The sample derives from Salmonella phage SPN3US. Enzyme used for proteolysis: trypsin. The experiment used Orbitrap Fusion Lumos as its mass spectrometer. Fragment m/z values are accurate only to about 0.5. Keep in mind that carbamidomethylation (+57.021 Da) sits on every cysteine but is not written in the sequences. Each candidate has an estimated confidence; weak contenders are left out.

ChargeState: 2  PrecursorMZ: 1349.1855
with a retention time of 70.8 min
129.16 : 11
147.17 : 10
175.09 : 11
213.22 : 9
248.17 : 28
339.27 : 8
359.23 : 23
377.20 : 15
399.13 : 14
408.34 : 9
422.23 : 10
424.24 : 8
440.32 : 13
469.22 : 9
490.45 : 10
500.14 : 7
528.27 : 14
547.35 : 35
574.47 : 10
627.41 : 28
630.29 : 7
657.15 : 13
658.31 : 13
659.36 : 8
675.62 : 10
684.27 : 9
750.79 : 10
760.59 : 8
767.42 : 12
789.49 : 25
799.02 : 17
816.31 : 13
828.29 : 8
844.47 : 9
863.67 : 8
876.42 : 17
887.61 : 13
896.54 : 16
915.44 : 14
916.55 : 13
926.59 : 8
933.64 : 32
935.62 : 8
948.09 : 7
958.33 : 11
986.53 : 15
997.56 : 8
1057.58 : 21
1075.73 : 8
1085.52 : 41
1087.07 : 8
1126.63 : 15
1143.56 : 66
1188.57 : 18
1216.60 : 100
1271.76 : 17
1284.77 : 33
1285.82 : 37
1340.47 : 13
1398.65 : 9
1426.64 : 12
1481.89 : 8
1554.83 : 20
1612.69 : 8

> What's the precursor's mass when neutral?
Evaluating 2 × (m/z − 1.00728) gives 2696.356 Da.

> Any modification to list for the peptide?
No modifications to list.

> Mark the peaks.
  147.17 y1 +K
  248.17 y2 +T
  377.20 y3 +E
  490.45 y4 +L
  547.35 y5 +G
  789.49 y7 +NQ
  876.42 y8 +S
  933.64 y9 +G
  1143.56 y11 +PI
  1271.76 y13 +GA
  1481.89 y15 +PL
  1612.69 y16 +M
  399.13 b3 +RLE
  528.27 b4 +E
  627.41 b5 +V
  684.27 b6 +G
  844.47 b7 +C
  915.44 b8 +A
  986.53 b9 +A
  1085.52 b10 +V
  1216.60 b11 +M
  1426.64 b13 +PL
  1554.83 b15 +GA
  359.23 y3-H2O
  1126.63 y11-NH3
  816.31 a7
  1057.58 a10
  1188.57 a11
  129.16 a1 or y1-H2O
  1340.47 precursor-H2O(2+)

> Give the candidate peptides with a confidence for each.
* RLEEVGCAAVMPLGAPIGSNQGLETK	very high, 99%

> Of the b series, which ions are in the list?
b3, b4, b5, b6, b7, b8, b9, b10, b11, b13 and b15.

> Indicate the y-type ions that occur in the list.
y1, y2, y3, y4, y5, y7, y8, y9, y11, y13, y15 and y16.

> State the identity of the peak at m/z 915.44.
It is b8 at m/z 915.44: the first 8 residues (RLEEVGCA), charge 1+.

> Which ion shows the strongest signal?
At m/z 1216.60: b11, corresponding to the first 11 residues (RLEEVGCAAVM), charge 1+.